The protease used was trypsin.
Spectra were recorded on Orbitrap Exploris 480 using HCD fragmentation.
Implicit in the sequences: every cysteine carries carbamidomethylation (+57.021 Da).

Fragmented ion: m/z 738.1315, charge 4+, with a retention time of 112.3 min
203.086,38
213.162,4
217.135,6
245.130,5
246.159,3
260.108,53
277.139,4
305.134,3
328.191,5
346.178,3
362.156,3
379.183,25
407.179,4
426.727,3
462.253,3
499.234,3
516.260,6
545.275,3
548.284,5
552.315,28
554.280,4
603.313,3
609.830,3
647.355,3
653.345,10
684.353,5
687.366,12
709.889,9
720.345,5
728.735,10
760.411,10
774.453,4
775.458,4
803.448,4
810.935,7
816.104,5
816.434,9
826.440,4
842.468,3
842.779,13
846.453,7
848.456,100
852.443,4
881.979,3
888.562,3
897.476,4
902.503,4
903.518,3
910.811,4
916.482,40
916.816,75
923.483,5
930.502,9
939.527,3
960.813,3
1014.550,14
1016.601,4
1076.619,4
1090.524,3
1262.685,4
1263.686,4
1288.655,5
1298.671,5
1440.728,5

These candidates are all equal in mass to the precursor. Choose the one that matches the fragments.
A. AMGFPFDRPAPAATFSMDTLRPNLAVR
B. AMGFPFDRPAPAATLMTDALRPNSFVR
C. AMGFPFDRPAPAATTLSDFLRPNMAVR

Answer: C
The b and y ion matches total 15 for A, 15 for B and 20 for C.

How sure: 0.99
Identified fragments: 203.086 b2, 217.135 int(FP-CO), 245.130 int(FP), 260.108 b3, 379.183 a4, 407.179 b4, 516.260 int(PFDR), 552.315 y9(2+), 609.830 y10(2+), 653.345 y11(2+), 684.353 int(PFDRPA), 687.366 y6, 709.889 y12(2+), 728.735 y20(3+), 760.411 y13(2+), 810.935 y14(2+), 816.104 y22(3+), 816.434 y22(3+) isotope, 826.440 y7-NH3, 846.453 y15(2+), 848.456 y23(3+), 881.979 y16(2+), 897.476 y24(3+), 916.482 y25(3+), 916.816 y25(3+) isotope, 930.502 y17(2+), 939.527 y8-NH3, 1014.550 y19(2+), 1090.524 b10, 1288.655 y11-NH3